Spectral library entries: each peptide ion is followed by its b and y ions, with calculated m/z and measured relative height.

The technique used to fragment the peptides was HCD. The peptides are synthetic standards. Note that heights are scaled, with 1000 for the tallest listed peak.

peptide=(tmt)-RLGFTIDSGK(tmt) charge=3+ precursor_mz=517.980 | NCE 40
193.639	100 (b(1)++)
260.668	20 (y(3)++)
278.692	70 (b(3)++)
352.226	80 (b(4)++)
374.724	20 (y(5)++)
376.276	460 (y(1))
386.271	120 (b(1))
402.750	250 (b(5)++)
433.297	470 (y(2))
459.292	70 (b(6)++)
499.355	20 (b(2))
516.806	660 (b(7)++)
520.329	1000 (y(3))
556.377	50 (b(3))
560.322	40 (b(8)++)
588.832	30 (b(9)++)
635.356	900 (y(4))
703.445	80 (b(4))
748.440	180 (y(5))
804.493	150 (b(5))
849.488	50 (y(6))
917.577	20 (b(6))
1032.604	180 (b(7))
1053.578	20 (y(8))
1166.662	30 (y(9))
1176.657	40 (b(9))

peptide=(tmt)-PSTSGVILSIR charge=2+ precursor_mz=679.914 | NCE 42
175.119	1000 (y(1))
288.203	150 (y(2))
327.223	20 (b(1))
375.235	110 (y(3))
414.255	150 (b(2))
488.319	90 (y(4))
515.303	90 (b(3))
601.403	60 (y(5))
602.335	80 (b(4))
659.356	520 (b(5))
700.472	30 (y(6))
757.493	80 (y(7))
758.425	800 (b(6))
844.525	120 (y(8))
871.509	370 (b(7))
945.573	60 (y(9))
984.593	100 (b(8))
1032.605	110 (y(10))
1071.625	50 (b(9))

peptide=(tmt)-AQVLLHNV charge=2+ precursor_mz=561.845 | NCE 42
232.129	60 (y(2))
301.207	130 (b(1))
369.188	110 (y(3))
429.266	540 (b(2))
446.284	40 (b(6)++)
503.306	20 (b(7)++)
528.334	930 (b(3))
641.418	1000 (b(4))
754.502	390 (b(5))

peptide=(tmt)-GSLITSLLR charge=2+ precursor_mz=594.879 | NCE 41
175.119	1000 (y(1))
287.192	110 (b(1))
288.203	90 (y(2))
351.729	10 (y(6)++)
374.224	220 (b(2))
401.287	50 (y(3))
487.308	710 (b(3))
488.319	170 (y(4))
589.367	110 (y(5))
600.392	500 (b(4))
701.440	340 (b(5))
702.451	180 (y(6))
788.472	610 (b(6))
815.535	70 (y(7))
901.556	160 (b(7))
902.567	130 (y(8))

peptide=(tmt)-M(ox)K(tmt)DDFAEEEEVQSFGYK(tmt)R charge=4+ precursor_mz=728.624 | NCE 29
175.119	187 (y(1))
367.735	27 (b(2)++)
376.734	40 (y(4)++)
425.249	240 (b(3)++)
450.269	200 (y(5)++)
482.762	680 (b(4)++)
493.785	67 (y(6)++)
532.377	27 (y(2))
556.297	107 (b(5)++)
557.814	107 (y(7)++)
591.815	107 (b(6)++)
607.348	333 (y(8)++)
656.336	147 (b(7)++)
671.869	227 (y(9)++)
720.858	147 (b(8)++)
736.391	240 (y(10)++)
752.462	107 (y(4))
785.379	147 (b(9)++)
800.912	307 (y(11)++)
845.764	413 (y(17)+++)
849.900	293 (b(10)++)
865.433	253 (y(12)++)
899.435	120 (b(11)++)
900.952	267 (y(13)++)
913.126	80 (b(17)+++)
963.464	40 (b(12)++)
974.486	1000 (y(14)++)
986.562	147 (y(6))
1032.000	387 (y(15)++)
1089.513	53 (y(16)++)
1114.621	107 (y(7))
1190.556	27 (b(16)++)
1213.689	53 (y(8))
1268.142	93 (y(17)++)
1342.732	27 (y(9))
1471.774	13 (y(10))

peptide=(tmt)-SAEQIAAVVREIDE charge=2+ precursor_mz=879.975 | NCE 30
263.087	10 (y(2))
317.202	80 (b(1))
388.239	50 (b(2))
517.282	110 (b(3))
627.872	80 (b(10)++)
645.341	90 (b(4))
661.315	20 (y(5))
692.393	100 (b(11)++)
748.935	110 (b(12)++)
758.425	90 (b(5))
760.384	30 (y(6))
806.449	1000 (b(13)++)
829.462	70 (b(6))
859.452	30 (y(7))
900.499	70 (b(7))
930.489	40 (y(8))
999.567	50 (b(8))
1001.526	80 (y(9))
1098.636	30 (b(9))
1114.610	30 (y(10))
1242.669	30 (y(11))
1442.749	10 (y(13))